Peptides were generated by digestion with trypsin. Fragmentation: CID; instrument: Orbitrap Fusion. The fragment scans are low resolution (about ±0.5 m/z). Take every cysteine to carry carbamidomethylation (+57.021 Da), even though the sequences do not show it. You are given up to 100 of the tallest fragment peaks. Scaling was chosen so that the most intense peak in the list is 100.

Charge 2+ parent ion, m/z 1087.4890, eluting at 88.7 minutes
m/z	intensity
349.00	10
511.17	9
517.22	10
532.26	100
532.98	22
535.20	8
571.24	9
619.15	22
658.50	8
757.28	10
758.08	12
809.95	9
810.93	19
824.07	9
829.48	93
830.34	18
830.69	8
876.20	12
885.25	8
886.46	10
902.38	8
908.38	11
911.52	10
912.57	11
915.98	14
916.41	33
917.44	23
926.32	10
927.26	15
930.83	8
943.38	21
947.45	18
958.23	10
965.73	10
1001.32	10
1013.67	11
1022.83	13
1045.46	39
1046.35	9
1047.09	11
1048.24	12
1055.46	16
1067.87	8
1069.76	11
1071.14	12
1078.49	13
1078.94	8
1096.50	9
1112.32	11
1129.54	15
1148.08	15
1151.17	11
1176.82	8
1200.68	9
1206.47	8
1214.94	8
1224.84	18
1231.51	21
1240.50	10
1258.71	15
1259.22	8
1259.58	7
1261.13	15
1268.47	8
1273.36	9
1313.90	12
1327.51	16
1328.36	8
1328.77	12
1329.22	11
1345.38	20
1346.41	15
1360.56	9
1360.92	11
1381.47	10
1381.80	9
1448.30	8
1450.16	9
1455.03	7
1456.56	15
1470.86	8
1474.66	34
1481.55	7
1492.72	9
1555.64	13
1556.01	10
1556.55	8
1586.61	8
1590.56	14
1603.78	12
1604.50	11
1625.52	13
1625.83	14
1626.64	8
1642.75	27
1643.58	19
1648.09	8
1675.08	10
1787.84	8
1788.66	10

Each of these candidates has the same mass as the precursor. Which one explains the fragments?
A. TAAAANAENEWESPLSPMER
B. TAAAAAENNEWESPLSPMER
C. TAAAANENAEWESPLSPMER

The answer is A, TAAAANAENEWESPLSPMER. Matching the b and y ions to the spectrum gives 21 for A, 18 for B and 18 for C.

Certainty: 0.99
Identified fragments:
532.26 y4
571.24 b7
619.15 y5
829.48 y7
830.34 y7 isotope
916.41 y8
917.44 y8 isotope
926.32 b10-NH3
943.38 b10
1045.46 y9
1046.35 y9 isotope
1078.49 prec-H2O++
1129.54 b11
1231.51 y10
1240.50 b12-H2O
1327.51 b13-H2O
1328.36 b13-H2O isotope
1360.56 y11
1474.66 y12
1555.64 b15
1603.78 y13
1642.75 b16
1643.58 b16 isotope
1788.66 y15